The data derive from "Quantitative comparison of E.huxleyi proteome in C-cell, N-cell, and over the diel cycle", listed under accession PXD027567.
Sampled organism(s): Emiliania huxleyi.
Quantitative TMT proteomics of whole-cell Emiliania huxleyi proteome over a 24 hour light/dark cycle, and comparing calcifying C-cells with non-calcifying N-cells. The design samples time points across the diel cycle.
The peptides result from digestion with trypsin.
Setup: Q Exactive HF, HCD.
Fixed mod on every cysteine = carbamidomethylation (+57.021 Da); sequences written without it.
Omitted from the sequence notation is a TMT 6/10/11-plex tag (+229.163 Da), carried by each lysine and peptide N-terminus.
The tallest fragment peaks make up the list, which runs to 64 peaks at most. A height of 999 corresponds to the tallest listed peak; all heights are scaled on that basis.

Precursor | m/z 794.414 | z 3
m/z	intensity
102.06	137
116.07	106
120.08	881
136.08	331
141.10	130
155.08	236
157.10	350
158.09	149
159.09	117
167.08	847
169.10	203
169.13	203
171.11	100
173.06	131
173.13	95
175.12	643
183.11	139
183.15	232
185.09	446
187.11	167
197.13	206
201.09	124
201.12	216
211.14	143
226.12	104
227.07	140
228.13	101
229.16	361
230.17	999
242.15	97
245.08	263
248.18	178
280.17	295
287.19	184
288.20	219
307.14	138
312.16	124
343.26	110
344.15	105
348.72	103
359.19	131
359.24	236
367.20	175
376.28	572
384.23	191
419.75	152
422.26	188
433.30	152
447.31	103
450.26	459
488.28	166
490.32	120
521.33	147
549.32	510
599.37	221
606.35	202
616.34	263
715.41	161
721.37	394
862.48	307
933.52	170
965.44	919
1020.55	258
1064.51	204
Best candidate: GYVGDEDVPSLSAFVQEALR
Conf.: very strong, 99%
Formula: C103[13C]4H166N25[15N]O35 | Calculated monoisotopic mass: 2380.2113 Da | Explained intensity: 72% | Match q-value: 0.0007
Peak identities:
102.06	137	imm E
116.07	106	?
120.08	881	imm F
136.08	331	imm Y
141.10	130	?
155.08	236	?
157.10	350	internal VG
158.09	149	y1-NH3+
159.09	117	?
167.08	847	internal PS-H2O
169.10	203	?
169.13	203	internal VP-CO
171.11	100	?
173.06	131	internal GD
173.13	95	internal SL-CO
175.12	643	y1+
183.11	139	internal SL-H2O
183.15	232	?
185.09	446	internal PS
187.11	167	?
197.13	206	internal VP
201.09	124	internal EA
201.12	216	internal SL
211.14	143	?
226.12	104	?
227.07	140	internal DE-H2O
228.13	101	internal VQ
229.16	361	?
230.17	999	cleaved tag
242.15	97	?
245.08	263	internal DE
248.18	178	?
280.17	295	?
287.19	184	b1+
288.20	219	y2+
307.14	138	?
312.16	124	internal DVP
343.26	110	?
344.15	105	internal EDV
348.72	103	?
359.19	131	internal SLSA
359.24	236	y3+
367.20	175	?
376.28	572	?
384.23	191	?
419.75	152	?
422.26	188	a2+
433.30	152	?
447.31	103	?
450.26	459	b2+
488.28	166	y4+
490.32	120	?
521.33	147	a3+
549.32	510	b3+
599.37	221	?
606.35	202	b4+
616.34	263	y5+
715.41	161	y6+
721.37	394	b5+
862.48	307	y7+
933.52	170	y8+
965.44	919	b7+
1020.55	258	y9+
1064.51	204	b8+